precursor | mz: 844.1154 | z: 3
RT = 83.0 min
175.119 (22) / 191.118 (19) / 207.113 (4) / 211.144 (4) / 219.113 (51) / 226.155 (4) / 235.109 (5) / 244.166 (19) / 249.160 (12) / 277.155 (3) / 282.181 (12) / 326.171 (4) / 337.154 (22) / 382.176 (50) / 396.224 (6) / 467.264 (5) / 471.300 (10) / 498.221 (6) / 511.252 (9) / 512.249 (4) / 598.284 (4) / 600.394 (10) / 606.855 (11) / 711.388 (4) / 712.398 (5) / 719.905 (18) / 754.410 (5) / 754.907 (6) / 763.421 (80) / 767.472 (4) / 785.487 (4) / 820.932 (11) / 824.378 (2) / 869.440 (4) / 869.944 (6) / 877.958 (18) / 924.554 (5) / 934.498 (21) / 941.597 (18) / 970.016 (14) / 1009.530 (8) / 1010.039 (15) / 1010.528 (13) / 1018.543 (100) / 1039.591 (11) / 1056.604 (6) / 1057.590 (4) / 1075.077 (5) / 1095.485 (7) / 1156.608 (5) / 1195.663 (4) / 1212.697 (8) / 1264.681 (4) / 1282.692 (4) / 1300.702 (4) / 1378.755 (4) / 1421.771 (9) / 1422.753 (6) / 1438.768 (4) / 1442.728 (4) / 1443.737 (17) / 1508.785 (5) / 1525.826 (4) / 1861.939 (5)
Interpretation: no peptide assigned

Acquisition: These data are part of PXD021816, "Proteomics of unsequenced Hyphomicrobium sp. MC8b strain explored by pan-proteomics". Species: Hyphomicrobium sp. MC8b. Differential label-free shotgun proteomics of the unsequenced dichloromethane-degrading bacterium Hyphomicrobium sp. MC8b grown with dichloromethane or methanol as sole carbon source (five biological replicates each in the study), searched against a pan-proteome database of 13 Hyphomicrobium genomes. The aim was to identify proteins needed for dichloromethane degradation, notably the DcmA dehalogenase. enzyme=trypsin. Which instrument? Q Exactive HF.